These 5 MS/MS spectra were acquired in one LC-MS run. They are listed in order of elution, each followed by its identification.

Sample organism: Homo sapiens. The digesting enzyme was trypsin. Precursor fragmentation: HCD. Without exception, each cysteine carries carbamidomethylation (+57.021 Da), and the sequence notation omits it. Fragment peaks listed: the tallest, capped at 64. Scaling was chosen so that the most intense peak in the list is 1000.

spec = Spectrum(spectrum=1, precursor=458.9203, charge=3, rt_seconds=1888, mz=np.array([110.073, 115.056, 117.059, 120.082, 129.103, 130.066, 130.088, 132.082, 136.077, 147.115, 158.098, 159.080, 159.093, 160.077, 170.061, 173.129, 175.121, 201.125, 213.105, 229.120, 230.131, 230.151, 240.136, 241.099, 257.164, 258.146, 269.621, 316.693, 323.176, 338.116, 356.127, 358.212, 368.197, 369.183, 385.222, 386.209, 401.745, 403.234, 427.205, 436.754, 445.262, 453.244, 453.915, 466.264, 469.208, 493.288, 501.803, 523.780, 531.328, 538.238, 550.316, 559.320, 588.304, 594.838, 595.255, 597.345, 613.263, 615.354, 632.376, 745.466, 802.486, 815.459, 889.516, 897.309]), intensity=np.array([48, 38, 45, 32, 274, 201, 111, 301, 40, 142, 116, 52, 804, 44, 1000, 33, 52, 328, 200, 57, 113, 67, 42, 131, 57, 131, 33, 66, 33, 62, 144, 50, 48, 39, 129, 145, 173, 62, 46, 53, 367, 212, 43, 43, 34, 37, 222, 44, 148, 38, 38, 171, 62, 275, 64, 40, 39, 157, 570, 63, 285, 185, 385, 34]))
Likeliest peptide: WADLSGITKQQK
Conf.: 0.99
Could also be: none in contention
Modifications: none
Chemical formula: C61H99N17O19
Bonds covered: 10 of 11
Protein: Kallistatin (SERPINA4, P29622)
Species: Homo sapiens
Annotation:
y1-H2O	129.103
y1-NH3	130.088
y1	147.115
Imm-W	159.093
int LS-CO	173.129
int LS	201.125
int DL	229.120
a2	230.131
int TK	230.151
y2-H2O	257.164
y2-NH3	258.146
y5(2+)	316.693
int TKQ	358.212
y3-H2O	385.222
y3-NH3	386.209
y7(2+)	401.745
y3	403.234
y8-NH3(2+)	436.754
y8(2+)	445.262
p-NH3(3+)	453.244
y9-NH3(2+)	493.288
y9(2+)	501.803
y4	531.328
y10-H2O(2+)	550.316
y10(2+)	559.320
y11(2+)	594.838
y5-NH3	615.354
y5	632.376
y6	745.466
y7	802.486
y8	889.516

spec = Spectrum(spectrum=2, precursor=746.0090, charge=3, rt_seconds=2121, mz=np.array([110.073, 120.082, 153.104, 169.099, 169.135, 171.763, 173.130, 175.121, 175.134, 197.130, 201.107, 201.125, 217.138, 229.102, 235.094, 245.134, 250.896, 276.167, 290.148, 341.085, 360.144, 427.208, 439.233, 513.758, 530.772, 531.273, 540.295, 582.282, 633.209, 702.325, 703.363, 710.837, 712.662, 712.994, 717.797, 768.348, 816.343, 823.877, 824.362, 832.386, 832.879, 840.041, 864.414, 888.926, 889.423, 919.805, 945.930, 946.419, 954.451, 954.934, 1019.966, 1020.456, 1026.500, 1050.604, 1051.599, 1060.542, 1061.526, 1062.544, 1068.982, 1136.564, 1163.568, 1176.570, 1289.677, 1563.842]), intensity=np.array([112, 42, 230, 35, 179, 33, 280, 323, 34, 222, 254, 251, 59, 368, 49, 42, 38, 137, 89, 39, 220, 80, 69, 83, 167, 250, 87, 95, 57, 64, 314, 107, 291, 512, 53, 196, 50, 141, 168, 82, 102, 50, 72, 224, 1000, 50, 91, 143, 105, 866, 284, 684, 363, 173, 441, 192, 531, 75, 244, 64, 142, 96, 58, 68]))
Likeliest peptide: VPMMLQ(+0.98)DQEHHWYLHDR
Conf.: 0.99
Could also be: none in contention
Modifications: deamidation on Q6
Chemical formula: C99H142N28O28S2
Bonds covered: 13 of 16
Protein: Kallistatin (SERPINA4, P29622)
Species: Homo sapiens
Annotation:
Imm-H	110.073
a2	169.135
y1	175.121
b2	197.130
int PM-CO	201.107
int ML-CO	217.138
int PM	229.102
int ML	245.134
y2	290.148
int PMM	360.144
y3	427.208
y7(2+)	513.758
y4	540.295
y8(2+)	582.282
y10-NH3(2+)	702.325
y5	703.363
y10(2+)	710.837
y16(3+)	712.994
y11(2+)	768.348
y12-H2O(2+)	823.877
y12-NH3(2+)	824.362
y12(2+)	832.879
y14-H2O(2+)	945.930
y14-NH3(2+)	946.419
y14(2+)	954.934
y15(2+)	1020.456
y7	1026.500
y16(2+)	1068.982
y8	1163.568

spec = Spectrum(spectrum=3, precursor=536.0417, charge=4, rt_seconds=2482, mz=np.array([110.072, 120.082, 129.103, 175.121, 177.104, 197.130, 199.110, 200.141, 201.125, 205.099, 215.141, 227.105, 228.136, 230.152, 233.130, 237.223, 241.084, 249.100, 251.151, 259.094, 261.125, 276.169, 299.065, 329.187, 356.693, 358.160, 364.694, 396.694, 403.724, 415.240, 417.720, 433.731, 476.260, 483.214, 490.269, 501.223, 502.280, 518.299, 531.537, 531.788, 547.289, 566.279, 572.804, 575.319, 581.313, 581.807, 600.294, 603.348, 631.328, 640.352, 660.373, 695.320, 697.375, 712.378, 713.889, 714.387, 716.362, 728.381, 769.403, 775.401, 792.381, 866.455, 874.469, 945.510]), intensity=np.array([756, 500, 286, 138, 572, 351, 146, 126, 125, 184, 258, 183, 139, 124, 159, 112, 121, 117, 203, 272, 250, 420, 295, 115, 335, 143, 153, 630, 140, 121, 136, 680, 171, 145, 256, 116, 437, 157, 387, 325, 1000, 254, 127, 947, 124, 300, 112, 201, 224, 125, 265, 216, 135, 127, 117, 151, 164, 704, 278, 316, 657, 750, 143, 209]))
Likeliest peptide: GFQ(+0.98)HLLHTLNLPGHGLETR
Conf.: 0.98
Could also be: none in contention
Modifications: deamidation on Q3
Chemical formula: C96H149N29O27
Bonds covered: 13 of 18
Protein: Kallistatin (SERPINA4, P29622)
Species: Homo sapiens
Annotation:
Imm-H	110.072
Imm-F	120.082
y1	175.121
a2	177.104
int TL-H2O	197.130
int LN-CO	200.141
b2	205.099
int TL	215.141
int LN	228.136
int HL	251.151
y2	276.169
int TLN	329.187
y6(2+)	356.693
b7(2+)	417.720
y8(2+)	433.731
y9(2+)	490.269
y4	518.299
p-H2O(4+)	531.537
p-NH3(4+)	531.788
y10(2+)	547.289
b5-H2O	566.279
b10-H2O(2+)	572.804
y5	575.319
b10(2+)	581.807
y16(3+)	603.348
b6	697.375
y6	712.378
y13-H2O(2+)	713.889
y13-NH3(2+)	714.387
y7	769.403
b14-NH3(2+)	775.401
y8	866.455

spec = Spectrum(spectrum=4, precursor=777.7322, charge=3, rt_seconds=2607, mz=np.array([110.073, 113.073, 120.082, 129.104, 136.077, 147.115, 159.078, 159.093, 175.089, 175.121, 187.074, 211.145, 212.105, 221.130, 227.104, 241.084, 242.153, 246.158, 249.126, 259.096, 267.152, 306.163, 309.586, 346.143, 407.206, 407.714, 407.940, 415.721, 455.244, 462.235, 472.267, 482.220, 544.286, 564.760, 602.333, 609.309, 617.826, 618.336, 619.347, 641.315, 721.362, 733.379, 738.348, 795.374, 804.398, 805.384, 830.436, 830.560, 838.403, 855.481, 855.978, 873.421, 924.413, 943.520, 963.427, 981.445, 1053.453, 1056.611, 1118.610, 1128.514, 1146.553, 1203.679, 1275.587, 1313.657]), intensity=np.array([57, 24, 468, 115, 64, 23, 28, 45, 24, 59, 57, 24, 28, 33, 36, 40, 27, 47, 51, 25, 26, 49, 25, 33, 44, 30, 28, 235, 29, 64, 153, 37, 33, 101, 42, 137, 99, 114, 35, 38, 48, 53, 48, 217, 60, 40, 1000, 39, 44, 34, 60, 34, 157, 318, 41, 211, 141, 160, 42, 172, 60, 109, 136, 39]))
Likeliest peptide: MDYKGDATVFFILPNQGKMR
Conf.: 0.90
Could also be: none in contention
Modifications: none
Chemical formula: C105H163N27O29S2
Bonds covered: 9 of 19
Protein: Kallistatin (SERPINA4, P29622)
Species: Homo sapiens
Annotation:
Imm-F	120.082
Imm-Y	136.077
int DA-CO	159.078
y1	175.121
int DA	187.074
int LP	211.145
int PN	212.105
y2	306.163
y7-NH3(2+)	407.206
y7(2+)	415.721
y8(2+)	472.267
b9-H2O(2+)	482.220
b10(2+)	564.760
y5	619.347
y6	733.379
y7	830.436
y8	943.520
b9-H2O	963.427
b9	981.445
y9	1056.611
b10	1128.514
y10	1203.679
b11	1275.587

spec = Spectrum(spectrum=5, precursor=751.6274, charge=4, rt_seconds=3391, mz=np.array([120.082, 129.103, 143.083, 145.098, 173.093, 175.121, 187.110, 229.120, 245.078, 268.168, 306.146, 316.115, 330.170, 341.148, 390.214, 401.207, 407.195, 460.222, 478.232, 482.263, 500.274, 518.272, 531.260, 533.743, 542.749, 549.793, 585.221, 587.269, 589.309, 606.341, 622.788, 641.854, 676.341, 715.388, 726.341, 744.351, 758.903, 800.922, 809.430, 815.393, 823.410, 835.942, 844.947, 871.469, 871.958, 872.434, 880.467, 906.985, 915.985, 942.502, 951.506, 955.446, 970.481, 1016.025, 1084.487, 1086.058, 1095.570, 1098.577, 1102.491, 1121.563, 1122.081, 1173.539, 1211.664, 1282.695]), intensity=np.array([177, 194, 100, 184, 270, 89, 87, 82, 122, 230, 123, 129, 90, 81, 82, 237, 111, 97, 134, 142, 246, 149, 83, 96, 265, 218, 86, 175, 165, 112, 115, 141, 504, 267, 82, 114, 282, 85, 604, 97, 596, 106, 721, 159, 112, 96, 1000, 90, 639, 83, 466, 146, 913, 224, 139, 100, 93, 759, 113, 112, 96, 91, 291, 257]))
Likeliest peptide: ATLDVDEAGTEAAAATSFAIKFFSAQTNR
Conf.: 0.99
Could also be: none in contention
Modifications: none
Chemical formula: C131H203N35O46
Bonds covered: 22 of 28
Protein: Kallistatin (SERPINA4, P29622)
Species: Homo sapiens
Annotation:
Imm-F	120.082
int AA	143.083
a2	145.098
b2	173.093
y1	175.121
int LD	229.120
int DE	245.078
b3-H2O	268.168
int SFA	306.146
int DEA	316.115
int TLD	330.170
y3	390.214
b4	401.207
int ATSF	407.195
b5-H2O	482.263
b5	500.274
y4	518.272
y9(2+)	549.793
y5	589.309
y10(2+)	606.341
y11(2+)	641.854
y6	676.341
y12(2+)	715.388
b7-H2O	726.341
b7	744.351
y13(2+)	758.903
y14-NH3(2+)	800.922
y14(2+)	809.430
y7	823.410
y15-H2O(2+)	835.942
y15(2+)	844.947
y16-H2O(2+)	871.469
y16-NH3(2+)	871.958
y16(2+)	880.467
y17-H2O(2+)	906.985
y17(2+)	915.985
y18-H2O(2+)	942.502
y18(2+)	951.506
b10-H2O	955.446
y8	970.481
y19(2+)	1016.025
b11-H2O	1084.487
y21-H2O(2+)	1086.058
y9	1098.577
b11	1102.491
b12	1173.539
y10	1211.664
y11	1282.695